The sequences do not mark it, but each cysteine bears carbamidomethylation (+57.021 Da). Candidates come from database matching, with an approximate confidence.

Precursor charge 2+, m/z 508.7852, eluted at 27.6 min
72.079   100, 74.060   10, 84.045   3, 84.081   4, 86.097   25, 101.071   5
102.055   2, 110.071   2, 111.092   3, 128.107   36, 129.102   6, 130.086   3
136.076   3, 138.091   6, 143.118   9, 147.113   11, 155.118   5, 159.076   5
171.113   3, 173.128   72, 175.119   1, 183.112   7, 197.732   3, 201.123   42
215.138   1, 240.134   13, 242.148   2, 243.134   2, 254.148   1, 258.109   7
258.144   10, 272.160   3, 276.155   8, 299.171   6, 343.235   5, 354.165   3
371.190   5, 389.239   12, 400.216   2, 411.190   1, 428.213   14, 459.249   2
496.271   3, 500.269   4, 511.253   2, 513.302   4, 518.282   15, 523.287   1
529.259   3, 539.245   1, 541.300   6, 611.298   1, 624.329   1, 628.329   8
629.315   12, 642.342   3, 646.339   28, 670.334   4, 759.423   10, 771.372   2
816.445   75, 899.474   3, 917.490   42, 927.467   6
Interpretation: VTGIQELEK
Probability correct: 99%
Modifications: none
Formula: C44H77N11O16
Theoretical neutral mass: 1015.5550 Da
Intensity explained: 70%
Bonds covered: 8 of 8
From protein: Trafficking protein particle complex subunit (SMACR_07971, A0A8S8ZRA3)
Residues: 65-73
Taxon: Sordaria macrospora
Neutral mass: 1015.556 Da
Residues the ladder does not order: none
Fragment assignments: y1 (147.113) | y2 (276.155) | y3 (389.239) | y4 (518.282) | y5 (646.339) | y6 (759.423) | y7 (816.445) | y8 (917.490) | y8++ (459.249) | b2 (201.123) | b3 (258.144) | b6 (628.329) | y1-H2O (129.102) | y1-NH3 (130.086) | y5-NH3 (629.315) | y7-NH3++ (400.216) | y8-H2O (899.474) | b2-H2O (183.112) | b3-H2O (240.134) | b6-NH3 (611.298) | a2 (173.128) | prec-NH3++ (500.269) | GI-CO internal (143.118) | TG internal (159.076) | GI internal (171.113) | EL-CO internal (215.138) | IQ internal (242.148) | EL internal (243.134) | TGI-H2O internal (254.148) | QE internal (258.109) | TGI internal (272.160) | GIQ internal (299.171) | IQE internal (371.190) | GIQE internal (428.213) | T immonium (74.060) | E-H2O immonium (84.045) | K-NH3 immonium (84.081) | L/I immonium (86.097) | Q immonium (101.071) | E immonium (102.055)

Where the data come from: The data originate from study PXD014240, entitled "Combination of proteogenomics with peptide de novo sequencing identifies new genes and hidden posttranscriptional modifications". The material is from Sordaria macrospora. Sample conditions: strain: R19027 (wild type); genotype: wild type; genome: PRJNA391581; material: mycelium; time: 7 days; medium: BMM liquid medium; method: trypsin digestion, pH 8. The protein sample was treated with trypsin for digestion.